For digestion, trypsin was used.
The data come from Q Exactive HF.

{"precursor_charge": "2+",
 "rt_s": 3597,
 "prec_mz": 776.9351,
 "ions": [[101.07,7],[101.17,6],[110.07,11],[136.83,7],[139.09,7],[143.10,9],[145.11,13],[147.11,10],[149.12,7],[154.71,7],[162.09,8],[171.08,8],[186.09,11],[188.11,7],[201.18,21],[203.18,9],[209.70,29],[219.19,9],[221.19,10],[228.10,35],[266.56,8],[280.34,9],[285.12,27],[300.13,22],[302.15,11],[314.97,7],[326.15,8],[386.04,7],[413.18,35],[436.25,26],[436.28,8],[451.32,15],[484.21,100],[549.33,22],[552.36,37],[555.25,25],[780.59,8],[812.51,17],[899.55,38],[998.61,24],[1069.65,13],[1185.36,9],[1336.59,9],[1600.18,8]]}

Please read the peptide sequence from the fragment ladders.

The 2+ precursor ion, m/z 776.9351, has neutral mass 1551.856 Da.

Beginning at water plus a proton (19.018), read the y ions from the C-terminus:
y1 451.32: +432.30 = K(+304.21)
y2 552.36: +101.04 = T
y4 812.51: +260.15 = a gap consistent with F + L/I
y5 899.55: +87.04 = S
y6 998.61: +99.06 = V
y7 1069.65: +71.04 = A
Taking the last y ion from MH+ leaves 483.21 = an unassigned stretch

b ladder, read from the N-terminal end, beginning with a proton (1.007):
b ion 171.08: +170.07 = an unassigned stretch
b ion 228.10: +57.02 = G
b ion 285.12: +57.02 = G
b ion 413.18: +128.06 = Q
b ion 484.21: +71.03 = A
b ion 555.25: +71.04 = A

Putting the steps together: [gap 170.07]GGQAAVS[gap 260.15]TK(itraq8). This is not a full sequence.

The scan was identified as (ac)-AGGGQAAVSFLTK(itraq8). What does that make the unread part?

(ac)-AG weighs 170.069, for the gap of 170.07.
FL weighs 260.152, for the gap of 260.15.
Whole peptide: calculated 1551.856 Da, measured 1551.856.

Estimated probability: 99%
Peaks accounted for:
y1	451.32
y2	552.36
y4	812.51
y5	899.55
y6	998.61
y7	1069.65
b2	171.08
b3	228.10
b4	285.12
b5	413.18
b6	484.21
b7	555.25
internal-GQ	186.09
internal-GGGQ	300.13
immonium Q	101.07